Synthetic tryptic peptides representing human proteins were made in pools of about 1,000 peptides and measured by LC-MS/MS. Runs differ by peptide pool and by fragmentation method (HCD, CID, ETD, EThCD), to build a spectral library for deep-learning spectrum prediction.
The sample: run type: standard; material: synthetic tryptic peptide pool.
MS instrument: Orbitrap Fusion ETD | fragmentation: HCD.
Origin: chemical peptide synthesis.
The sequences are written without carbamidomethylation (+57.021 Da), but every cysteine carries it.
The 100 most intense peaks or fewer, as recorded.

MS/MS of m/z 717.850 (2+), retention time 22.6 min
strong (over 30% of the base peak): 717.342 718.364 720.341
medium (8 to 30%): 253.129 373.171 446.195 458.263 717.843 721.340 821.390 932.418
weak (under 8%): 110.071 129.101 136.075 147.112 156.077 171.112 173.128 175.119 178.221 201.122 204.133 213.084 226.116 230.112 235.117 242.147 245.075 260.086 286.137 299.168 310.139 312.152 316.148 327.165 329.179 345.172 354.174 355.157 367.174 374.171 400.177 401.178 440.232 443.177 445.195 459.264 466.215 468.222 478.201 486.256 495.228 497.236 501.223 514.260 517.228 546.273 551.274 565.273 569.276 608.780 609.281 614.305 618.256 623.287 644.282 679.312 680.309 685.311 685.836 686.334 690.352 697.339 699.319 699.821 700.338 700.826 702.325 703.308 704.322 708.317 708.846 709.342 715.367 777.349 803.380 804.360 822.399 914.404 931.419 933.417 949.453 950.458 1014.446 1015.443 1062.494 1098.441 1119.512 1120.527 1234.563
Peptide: LSDGLQTPQQNPH (near certain)
Mods: none; Chemical formula: C60H95N19O22; Calculated monoisotopic mass: 1433.6899 Da; Intensity explained: 50%; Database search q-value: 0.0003; Specificity: one end was not made by the enzyme; Order taken from the database: L1-S2
Fragment ions:
* 110.071 = imm H
* 156.077 = y1
* 171.112 = internal GL
* 173.128 = a2
* 201.122 = b2
* 226.116 = internal PQ
* 230.112 = internal QT
* 235.117 = y2-H2O
* 242.147 = internal LQ
* 253.129 = y2
* 260.086 = internal SDG
* 286.137 = internal DGL
* 299.168 = internal GLQ
* 316.148 = b3
* 327.165 = internal QTP
* 345.172 = a4
* 354.174 = internal PQQ
* 355.157 = b4-H2O
* 367.174 = y3
* 373.171 = b4
* 374.171 = b4 iso1
* 458.263 = a5
* 459.264 = a5 iso1
* 466.215 = y8-H2O^2
* 468.222 = internal PQQN
* 478.201 = y4-NH3
* 486.256 = b5
* 495.228 = y4
* 551.274 = y10-H2O^2
* 565.273 = internal PQQNP
* 608.780 = y11-H2O^2
* 609.281 = y11-NH3^2
* 614.305 = b6
* 623.287 = y5
* 697.339 = b7-H2O
* 703.308 = y6-NH3
* 704.322 = y6-NH3 iso1
* 708.846 = parent-H2O^2
* 709.342 = parent-H2O^2 iso1
* 715.367 = b7
* 717.843 = parent^2
* 720.341 = y6
* 721.340 = y6 iso1
* 803.380 = y7-H2O
* 804.360 = y7-NH3
* 821.390 = y7
* 822.399 = y7 iso1
* 931.419 = y8-H2O
* 932.418 = y8-NH3
* 933.417 = y8-NH3 iso1
* 949.453 = y8
* 950.458 = y8 iso1
* 1062.494 = y9
* 1119.512 = y10
* 1120.527 = y10 iso1
* 1234.563 = y11